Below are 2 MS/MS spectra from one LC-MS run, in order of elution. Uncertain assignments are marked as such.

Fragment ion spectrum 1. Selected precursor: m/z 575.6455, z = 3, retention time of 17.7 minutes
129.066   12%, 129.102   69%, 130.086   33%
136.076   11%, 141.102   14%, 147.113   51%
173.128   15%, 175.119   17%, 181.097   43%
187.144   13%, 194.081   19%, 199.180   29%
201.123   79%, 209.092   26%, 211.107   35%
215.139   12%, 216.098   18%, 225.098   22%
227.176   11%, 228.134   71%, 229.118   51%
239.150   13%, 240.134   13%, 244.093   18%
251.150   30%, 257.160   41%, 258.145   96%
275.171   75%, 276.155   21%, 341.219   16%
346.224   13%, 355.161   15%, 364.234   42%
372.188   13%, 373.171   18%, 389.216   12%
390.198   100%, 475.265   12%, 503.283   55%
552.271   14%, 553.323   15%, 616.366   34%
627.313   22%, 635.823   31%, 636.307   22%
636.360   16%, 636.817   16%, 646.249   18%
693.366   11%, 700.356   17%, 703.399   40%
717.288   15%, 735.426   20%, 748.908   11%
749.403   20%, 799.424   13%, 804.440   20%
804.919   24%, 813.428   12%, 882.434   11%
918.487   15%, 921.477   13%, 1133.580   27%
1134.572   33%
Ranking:
1. VQLLHSQ[+0.9840]NTSLIN[+0.9840]QK (60%)
2. VQ[+0.9840]LLHSQNTSLIN[+0.9840]QK (15%)
3. something else (25%)
Peak labels, assuming the first: y3 = 390.198, y2-NH3 = 258.145, internal SL = 201.123, y2 = 275.171, b2 = 228.134, y1-H2O = 129.102, y4 = 503.283, y1 = 147.113, internal IN[+0.9840] = 229.118, internal LLH = 364.234, y2-H2O = 257.160, y6 = 703.399, b2-NH3 = 211.107, y5 = 616.366, y10 = 1134.572, y1-NH3 = 130.086, internal LH = 251.150, internal LL-CO = 199.180, y14-NH3++ = 804.919, y11-H2O++ = 627.313, internal HS = 225.098, y13++ = 749.403, y7 = 804.440, y3-NH3 = 373.171, internal NT = 216.098, internal Q[+0.9840]N = 244.093, b3 = 341.219, internal SL-CO = 173.128, y8 = 918.487, y3-H2O = 372.188, b8 = 921.477, y14++ = 813.428, internal LL = 227.176

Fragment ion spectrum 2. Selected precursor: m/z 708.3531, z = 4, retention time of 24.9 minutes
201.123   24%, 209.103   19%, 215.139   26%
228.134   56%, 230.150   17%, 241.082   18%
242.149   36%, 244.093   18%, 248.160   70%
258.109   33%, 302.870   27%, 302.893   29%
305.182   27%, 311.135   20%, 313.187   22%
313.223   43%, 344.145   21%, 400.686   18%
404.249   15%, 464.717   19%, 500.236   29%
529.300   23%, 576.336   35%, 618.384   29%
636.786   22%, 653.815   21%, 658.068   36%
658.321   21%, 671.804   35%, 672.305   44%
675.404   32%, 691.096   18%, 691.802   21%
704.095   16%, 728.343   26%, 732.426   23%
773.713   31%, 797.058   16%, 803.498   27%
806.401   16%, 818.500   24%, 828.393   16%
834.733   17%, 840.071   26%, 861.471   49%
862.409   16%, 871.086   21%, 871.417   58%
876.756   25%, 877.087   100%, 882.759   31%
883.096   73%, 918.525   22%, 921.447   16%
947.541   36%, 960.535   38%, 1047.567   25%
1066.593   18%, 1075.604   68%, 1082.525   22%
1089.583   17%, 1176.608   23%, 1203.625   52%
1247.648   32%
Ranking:
1. ALQEAHQQALDDLQAEEDKVNTLTK plus a sodium ion in place of a proton (+21.982 Da), site not determined (90%)
Peak labels: y23+++ isotope = 883.096, y2 = 248.160, b6 = 672.305, y5 = 576.336, b12++ = 671.804, y6 = 675.404, y11 = 1247.648, y23+++ = 882.759, b9++ = 500.236, y7 = 803.498, b13++ = 728.343, y22+++ = 840.071, y9 = 1047.567, y10 = 1176.608, y8 = 918.525, b3 = 313.187, internal LDD = 344.145, b8++ = 464.717, b7++ = 400.686, y2-H2O = 230.150, prec-NH3++++ = 704.095

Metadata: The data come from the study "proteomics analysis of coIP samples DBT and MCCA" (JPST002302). The material is from Mus musculus. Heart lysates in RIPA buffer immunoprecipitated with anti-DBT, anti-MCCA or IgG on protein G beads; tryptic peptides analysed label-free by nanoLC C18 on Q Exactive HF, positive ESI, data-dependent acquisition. Sample conditions: treatment: IgG control pull-down. Protease for the digest: trypsin. The fragmentation method was HCD.